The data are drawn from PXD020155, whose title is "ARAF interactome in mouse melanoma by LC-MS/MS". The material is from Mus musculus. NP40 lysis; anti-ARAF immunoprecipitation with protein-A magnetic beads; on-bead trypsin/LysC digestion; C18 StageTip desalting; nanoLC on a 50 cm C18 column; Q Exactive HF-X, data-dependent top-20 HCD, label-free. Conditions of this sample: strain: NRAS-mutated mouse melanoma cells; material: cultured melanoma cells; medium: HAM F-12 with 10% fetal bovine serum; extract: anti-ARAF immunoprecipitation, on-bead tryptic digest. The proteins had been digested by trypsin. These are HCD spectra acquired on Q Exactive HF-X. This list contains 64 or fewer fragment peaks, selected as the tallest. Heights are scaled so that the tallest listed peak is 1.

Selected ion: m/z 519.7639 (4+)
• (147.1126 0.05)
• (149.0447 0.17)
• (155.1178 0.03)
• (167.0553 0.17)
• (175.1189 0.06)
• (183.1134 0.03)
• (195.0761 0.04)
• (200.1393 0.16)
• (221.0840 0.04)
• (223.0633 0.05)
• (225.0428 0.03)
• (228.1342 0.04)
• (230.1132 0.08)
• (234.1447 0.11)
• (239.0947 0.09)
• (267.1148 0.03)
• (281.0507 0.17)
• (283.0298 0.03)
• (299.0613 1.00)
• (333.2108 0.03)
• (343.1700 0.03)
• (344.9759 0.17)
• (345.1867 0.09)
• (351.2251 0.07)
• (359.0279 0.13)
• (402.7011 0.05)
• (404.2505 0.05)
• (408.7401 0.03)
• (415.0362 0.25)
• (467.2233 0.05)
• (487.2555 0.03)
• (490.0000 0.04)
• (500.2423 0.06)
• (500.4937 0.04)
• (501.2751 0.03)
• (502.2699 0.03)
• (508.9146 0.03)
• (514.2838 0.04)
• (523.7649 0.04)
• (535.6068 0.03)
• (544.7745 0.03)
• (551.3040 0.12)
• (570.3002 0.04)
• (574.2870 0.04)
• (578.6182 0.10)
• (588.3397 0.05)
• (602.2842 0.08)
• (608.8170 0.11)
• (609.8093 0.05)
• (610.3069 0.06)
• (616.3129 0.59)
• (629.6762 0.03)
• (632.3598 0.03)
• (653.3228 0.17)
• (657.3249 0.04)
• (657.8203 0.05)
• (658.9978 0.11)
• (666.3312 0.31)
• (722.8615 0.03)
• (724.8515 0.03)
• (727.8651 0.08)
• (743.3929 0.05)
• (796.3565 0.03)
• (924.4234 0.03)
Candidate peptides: {"TQLERTEATLEDEQTRR": "almost certain"}
Molecular formula: C83H142N28O34
Calculated monoisotopic mass: 2075.0243 Da
Taxon: Mus musculus
Precursor neutral mass: 2075.026 Da
Assigned peaks: y1 175.1189 | b2 230.1132 | y5²⁺ 345.1867 | y6²⁺ 402.7011 | y7²⁺ 467.2233 | y8²⁺ 523.7649 | y13³⁺ 535.6068 | y9²⁺ 574.2870 | y14³⁺ 578.6182 | y10²⁺ 609.8093 | y10²⁺ 13C 610.3069 | y15³⁺ 616.3129 | y16³⁺ 658.9978 | y12²⁺ 724.8515